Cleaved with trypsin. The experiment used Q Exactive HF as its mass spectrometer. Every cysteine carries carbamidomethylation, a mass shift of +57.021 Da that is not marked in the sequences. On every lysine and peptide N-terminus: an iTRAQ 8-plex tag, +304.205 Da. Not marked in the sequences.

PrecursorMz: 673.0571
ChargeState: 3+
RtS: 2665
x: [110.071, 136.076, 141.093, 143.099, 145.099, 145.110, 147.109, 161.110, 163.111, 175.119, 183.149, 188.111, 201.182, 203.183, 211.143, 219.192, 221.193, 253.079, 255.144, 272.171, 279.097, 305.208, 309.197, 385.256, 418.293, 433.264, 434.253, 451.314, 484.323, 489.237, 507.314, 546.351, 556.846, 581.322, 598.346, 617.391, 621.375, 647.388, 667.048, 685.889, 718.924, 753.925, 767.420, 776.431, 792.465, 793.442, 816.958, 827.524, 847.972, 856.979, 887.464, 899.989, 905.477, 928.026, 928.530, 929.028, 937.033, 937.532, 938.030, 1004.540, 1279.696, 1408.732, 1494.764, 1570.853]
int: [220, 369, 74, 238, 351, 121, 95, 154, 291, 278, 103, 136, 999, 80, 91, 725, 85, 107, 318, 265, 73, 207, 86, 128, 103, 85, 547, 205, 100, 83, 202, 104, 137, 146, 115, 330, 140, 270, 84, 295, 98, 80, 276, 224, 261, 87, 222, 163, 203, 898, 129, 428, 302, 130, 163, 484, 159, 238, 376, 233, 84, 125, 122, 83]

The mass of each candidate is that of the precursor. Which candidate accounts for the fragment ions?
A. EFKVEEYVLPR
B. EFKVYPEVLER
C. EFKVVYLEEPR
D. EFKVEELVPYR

A fits best.

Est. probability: 0.99
Annotation: 136.076 -> immonium Y | 175.119 -> y1 | 255.144 -> y2-NH3 | 272.171 -> y2 | 385.256 -> y3 | 434.253 -> b1 | 484.323 -> y4 | 507.314 -> b3^2 | 556.846 -> b4^2 | 581.322 -> b2 | 621.375 -> b5^2 | 647.388 -> y5 | 667.048 -> prec-H2O^3 | 685.889 -> b6^2 | 718.924 -> y9^2 | 767.420 -> b7^2 | 776.431 -> y6 | 792.465 -> y10^2 | 816.958 -> b8^2 | 887.464 -> y7-H2O | 905.477 -> y7 | 1004.540 -> y8